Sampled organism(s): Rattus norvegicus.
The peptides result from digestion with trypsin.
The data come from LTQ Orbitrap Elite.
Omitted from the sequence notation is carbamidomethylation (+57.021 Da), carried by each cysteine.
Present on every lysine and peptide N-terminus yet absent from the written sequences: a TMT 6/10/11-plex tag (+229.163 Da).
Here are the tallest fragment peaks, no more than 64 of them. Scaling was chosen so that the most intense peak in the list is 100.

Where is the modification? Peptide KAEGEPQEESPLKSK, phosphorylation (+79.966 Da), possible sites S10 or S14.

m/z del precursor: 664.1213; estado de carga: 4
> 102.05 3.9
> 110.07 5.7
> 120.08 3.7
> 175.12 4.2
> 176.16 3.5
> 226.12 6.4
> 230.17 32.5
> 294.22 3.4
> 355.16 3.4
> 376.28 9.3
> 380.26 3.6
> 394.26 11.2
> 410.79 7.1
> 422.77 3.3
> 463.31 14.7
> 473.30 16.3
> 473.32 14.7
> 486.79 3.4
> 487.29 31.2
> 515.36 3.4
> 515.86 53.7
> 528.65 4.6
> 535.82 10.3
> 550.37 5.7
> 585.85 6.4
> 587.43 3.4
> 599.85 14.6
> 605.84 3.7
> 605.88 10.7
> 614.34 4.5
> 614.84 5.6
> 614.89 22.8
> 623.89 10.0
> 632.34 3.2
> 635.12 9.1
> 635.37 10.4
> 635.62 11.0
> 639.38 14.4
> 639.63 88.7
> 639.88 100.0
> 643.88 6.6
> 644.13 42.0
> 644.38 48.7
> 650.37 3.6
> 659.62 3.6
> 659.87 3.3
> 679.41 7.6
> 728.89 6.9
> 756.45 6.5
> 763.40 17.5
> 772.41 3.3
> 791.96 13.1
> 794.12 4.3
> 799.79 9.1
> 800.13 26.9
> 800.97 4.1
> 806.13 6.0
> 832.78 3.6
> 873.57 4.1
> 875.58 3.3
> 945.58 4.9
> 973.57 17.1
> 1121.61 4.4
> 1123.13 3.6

The modification resides on S10; written in full, KAEGEPQEES[Phospho]PLKSK. The site that agrees with y3++ at 410.79, y2+ at 463.31 and y5++ at 515.86 is S10 and not S14.

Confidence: secure, 99%
Peak identities: [(102.05, "imm E"), (226.12, "internal PQ"), (230.17, "cleaved tag"), (294.22, "b1++"), (355.16, "internal EPQ"), (376.28, "y1+"), (394.26, "b3++"), (410.79, "y3++"), (422.77, "b4++"), (463.31, "y2+"), (487.29, "b5++"), (515.86, "y5++"), (535.82, "b6++"), (550.37, "y6-H3PO4++"), (587.43, "b1+"), (599.85, "b7++"), (614.89, "y7-H3PO4++"), (639.63, "parent-H3PO4++++"), (639.88, "parent-H3PO4++++ 13C"), (659.62, "parent-H2O++++"), (659.87, "parent-NH3++++"), (679.41, "y8-H3PO4++"), (728.89, "b9++"), (763.40, "b10-H3PO4++"), (791.96, "y10-H3PO4++"), (945.58, "a5+"), (973.57, "b5+")]